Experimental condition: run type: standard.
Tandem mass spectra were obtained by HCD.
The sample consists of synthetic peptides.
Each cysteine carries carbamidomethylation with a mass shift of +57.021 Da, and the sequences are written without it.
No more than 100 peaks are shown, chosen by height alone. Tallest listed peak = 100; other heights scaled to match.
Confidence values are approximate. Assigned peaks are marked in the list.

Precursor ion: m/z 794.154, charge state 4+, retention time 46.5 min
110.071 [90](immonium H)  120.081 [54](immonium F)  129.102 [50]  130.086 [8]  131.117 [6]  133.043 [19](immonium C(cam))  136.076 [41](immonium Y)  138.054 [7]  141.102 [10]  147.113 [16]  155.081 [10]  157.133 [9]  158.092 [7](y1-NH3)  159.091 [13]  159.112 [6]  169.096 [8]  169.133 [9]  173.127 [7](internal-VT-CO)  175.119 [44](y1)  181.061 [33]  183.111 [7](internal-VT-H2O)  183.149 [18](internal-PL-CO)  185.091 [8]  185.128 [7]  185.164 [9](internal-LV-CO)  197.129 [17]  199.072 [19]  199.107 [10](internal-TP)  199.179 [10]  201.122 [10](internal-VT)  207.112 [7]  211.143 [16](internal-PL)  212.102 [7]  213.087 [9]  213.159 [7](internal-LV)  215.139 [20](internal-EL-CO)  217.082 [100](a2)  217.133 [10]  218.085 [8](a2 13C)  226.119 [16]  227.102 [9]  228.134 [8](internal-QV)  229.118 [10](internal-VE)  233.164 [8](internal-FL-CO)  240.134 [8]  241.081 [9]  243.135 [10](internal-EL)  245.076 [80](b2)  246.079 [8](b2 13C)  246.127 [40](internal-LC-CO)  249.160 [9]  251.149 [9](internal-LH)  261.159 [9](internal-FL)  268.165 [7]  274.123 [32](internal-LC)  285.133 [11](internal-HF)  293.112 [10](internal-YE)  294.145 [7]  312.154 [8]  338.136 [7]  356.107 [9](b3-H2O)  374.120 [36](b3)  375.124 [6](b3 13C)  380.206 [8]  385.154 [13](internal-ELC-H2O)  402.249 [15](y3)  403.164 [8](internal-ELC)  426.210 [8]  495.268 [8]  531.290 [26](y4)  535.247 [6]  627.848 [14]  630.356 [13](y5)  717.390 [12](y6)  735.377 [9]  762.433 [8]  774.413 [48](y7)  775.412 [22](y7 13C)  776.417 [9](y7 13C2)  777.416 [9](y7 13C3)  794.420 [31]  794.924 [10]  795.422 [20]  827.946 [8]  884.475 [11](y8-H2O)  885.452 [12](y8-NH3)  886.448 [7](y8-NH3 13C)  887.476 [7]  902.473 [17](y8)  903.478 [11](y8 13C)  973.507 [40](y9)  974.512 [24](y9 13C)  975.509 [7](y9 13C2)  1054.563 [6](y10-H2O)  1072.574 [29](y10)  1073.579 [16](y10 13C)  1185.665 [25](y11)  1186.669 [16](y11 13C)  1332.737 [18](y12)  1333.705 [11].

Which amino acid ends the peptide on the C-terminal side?
Arginine, written R.

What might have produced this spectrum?
DEELCIYENKVTPLHFLVAQGSVEQVR
P(correct): 99%